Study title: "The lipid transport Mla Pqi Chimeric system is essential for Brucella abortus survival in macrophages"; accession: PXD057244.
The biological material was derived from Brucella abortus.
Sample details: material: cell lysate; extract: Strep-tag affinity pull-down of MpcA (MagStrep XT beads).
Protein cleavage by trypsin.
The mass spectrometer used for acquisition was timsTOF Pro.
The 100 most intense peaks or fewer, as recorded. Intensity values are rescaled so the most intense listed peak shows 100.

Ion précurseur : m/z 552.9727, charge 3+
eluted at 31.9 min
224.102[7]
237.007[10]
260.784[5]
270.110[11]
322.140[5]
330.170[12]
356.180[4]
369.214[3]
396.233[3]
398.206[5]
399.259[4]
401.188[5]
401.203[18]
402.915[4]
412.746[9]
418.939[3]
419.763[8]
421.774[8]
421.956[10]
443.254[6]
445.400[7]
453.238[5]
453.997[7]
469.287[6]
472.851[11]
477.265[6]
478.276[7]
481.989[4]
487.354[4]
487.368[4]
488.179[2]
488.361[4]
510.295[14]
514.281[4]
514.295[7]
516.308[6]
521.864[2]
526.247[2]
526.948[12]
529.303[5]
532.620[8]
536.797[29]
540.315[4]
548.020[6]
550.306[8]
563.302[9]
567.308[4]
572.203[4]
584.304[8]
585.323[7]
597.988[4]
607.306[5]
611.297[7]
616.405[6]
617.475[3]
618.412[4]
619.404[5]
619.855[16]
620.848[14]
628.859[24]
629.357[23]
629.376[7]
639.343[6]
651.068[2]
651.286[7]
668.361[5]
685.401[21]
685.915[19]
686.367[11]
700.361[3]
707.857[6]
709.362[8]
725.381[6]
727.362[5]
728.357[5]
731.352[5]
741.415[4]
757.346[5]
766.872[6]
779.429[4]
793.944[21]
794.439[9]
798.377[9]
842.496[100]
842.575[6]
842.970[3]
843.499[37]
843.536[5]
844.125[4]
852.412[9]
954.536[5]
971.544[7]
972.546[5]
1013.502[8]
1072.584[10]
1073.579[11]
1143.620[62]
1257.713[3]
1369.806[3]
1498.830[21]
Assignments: 270.110: b3-H2O | 399.259: internal ILAT | 401.203: b4 | 412.746: y7-H2O++ | 477.265: y8-H2O++ | 487.354: y4 | 514.281: b5 | 536.797: y9++ | 563.302: y10-H2O++ | 567.308: b6-H2O | 585.323: b6 | 616.405: y5 | 619.855: y11-H2O++ | 628.859: y11++ | 629.357: y11++ isotope | 668.361: b7-H2O | 685.401: y12++ | 686.367: b7 | 741.415: y13-NH3++ | 842.496: y7 | 843.499: y7 isotope | 971.544: y8 | 972.546: y8 isotope | 1072.584: y9 | 1073.579: y9 isotope | 1143.620: y10 | 1369.806: y12 | 1498.830: y13
Potential peptides:
- ASEILATEPEEVLKK (prob. 99%)
Monoisotopic mass: 1655.8982 Da
Precursor error: -1.1 ppm
Explained intensity: 51%
Cleavages seen: 9 of 14
Source protein: Fe-S metabolism associated domain-containing protein (BruAb1_0596, Q57EG0)
Location: 94-108
Taxon: Brucella abortus
Observed mass: 1655.896 Da
Order not shown by the fragments: A1-S2, P9-E10, V12-K15